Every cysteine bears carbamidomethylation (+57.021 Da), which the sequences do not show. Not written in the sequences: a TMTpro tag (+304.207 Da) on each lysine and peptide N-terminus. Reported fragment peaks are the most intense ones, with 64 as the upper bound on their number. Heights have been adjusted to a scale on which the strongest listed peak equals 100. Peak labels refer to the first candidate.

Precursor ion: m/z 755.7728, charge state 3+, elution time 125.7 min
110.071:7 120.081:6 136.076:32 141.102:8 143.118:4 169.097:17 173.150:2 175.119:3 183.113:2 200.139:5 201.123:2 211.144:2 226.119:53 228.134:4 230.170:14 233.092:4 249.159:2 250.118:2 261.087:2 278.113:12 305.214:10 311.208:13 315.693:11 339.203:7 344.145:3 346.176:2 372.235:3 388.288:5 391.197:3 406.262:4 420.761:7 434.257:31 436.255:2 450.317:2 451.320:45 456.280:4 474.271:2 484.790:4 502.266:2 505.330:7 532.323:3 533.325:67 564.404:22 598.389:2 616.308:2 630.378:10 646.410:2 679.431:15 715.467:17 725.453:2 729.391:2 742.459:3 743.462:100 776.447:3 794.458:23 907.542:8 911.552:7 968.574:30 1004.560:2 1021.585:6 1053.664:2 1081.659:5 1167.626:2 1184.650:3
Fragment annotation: Y immonium (136.076), PA-CO internal (141.102), PA internal (169.097), NL-CO internal (200.139), PL internal (211.144), PAG internal (226.119), NL internal (228.134), YN-CO internal (250.118), YN internal (278.113), intact tag (305.214), LPAG internal (339.203), LDD internal (344.145), IYN internal (391.197), a1 (406.262), b1 (434.257), PLPAG internal (436.255), y1 (451.320), PAGIY internal (502.266), a2 (505.330), b2 (533.325), y2 (564.404), PAGIYN internal (616.308), b3 (630.378), y3 (679.431), a4 (715.467), b4-H2O (725.453), b4 (743.462), y4-H2O (776.447), y4 (794.458), y5 (907.542), b6 (911.552), b7 (968.574), y6-NH3 (1004.560), y6 (1021.585), a8 (1053.664), b8 (1081.659), y7-NH3 (1167.626), y7 (1184.650)
Proposed peptide: EVPLPAGIYNLDDLK (confidence 99%)
PTMs: only the fixed ones
Chemical formula: C92[13C]14H171N19[15N]4O30
Calculated monoisotopic mass: 2264.2913 Da
Intensity explained: 84%
Cleavages seen: 13 of 14
Protein: General transcription and DNA repair factor IIH helicase subunit XPD (ERCC2, P18074)
Position in protein: 167-181
Species: Homo sapiens
Measured neutral mass: 2264.297 Da
Order not shown by the fragments: P5-A6

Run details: The material is from Homo sapiens. Digested with trypsin. Mass spectrometer Orbitrap Exploris 480, fragmentation HCD.